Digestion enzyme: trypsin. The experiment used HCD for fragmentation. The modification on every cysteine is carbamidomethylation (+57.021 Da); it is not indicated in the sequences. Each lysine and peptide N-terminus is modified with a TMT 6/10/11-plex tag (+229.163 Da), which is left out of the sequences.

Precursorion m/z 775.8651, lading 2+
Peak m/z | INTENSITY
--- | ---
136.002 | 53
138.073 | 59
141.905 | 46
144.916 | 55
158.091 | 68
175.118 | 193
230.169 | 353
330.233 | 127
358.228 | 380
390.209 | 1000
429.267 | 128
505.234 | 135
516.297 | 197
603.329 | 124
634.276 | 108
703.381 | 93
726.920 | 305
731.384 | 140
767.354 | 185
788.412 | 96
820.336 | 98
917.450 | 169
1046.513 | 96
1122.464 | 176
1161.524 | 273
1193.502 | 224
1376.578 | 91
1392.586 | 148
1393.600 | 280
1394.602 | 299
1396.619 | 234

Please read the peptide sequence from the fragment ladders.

Precursor m/z 775.8651 at 2+ works out to 1549.716 Da neutral mass.

y fragments, read from the C-terminus, starting with one water and one proton (19.018):
y1 175.118: +156.100 = R
y 390.209: +215.091 = a gap that fits N + T, or Q + S (order open)
y 505.234: +115.025 = D
y 634.276: +129.042 = E
y 820.336: +186.060 = a gap that fits W, or A + D, or E + G (order open)
y 1122.464: +302.128 = a stretch of undetermined residues
y 1193.502: +71.038 = A
The last y ion falls 357.22 short of MH+, which corresponds to Q with the terminal +229.16

Series: b; read from: N-terminus; start: a proton (1.007):
b1 358.228: +357.221 = Q with the terminal +229.16
b2 429.267: +71.039 = A
b3 516.297: +87.030 = S
b4 603.329: +87.032 = S
b5 731.384: +128.055 = Q
b6 788.412: +57.028 = G
b7 917.450: +129.038 = E
b9 1161.524: +244.074 = a gap that fits D + E, or M(+15.99) + P (order open)

So far the sequence reads QASSQGEED<215.091>R, with masses in place of the unread parts.

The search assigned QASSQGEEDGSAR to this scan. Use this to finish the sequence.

215.091: GSA, 215.091 by calculation
Total: 1549.717 Da calculated, 1549.716 Da from the precursor.

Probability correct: 99%
Peaks accounted for: 175.12 y_1, 390.21 y_4, 505.23 y_5, 634.28 y_6, 820.34 y_8, 1122.46 y_11, 1193.50 y_12, 358.23 b_1, 429.27 b_2, 516.30 b_3, 603.33 b_4, 731.38 b_5, 788.41 b_6, 917.45 b_7, 1161.52 b_9, 158.09 y_1-NH3, 330.23 a_1, 767.35 precursor-NH3^2, 230.17 tag ion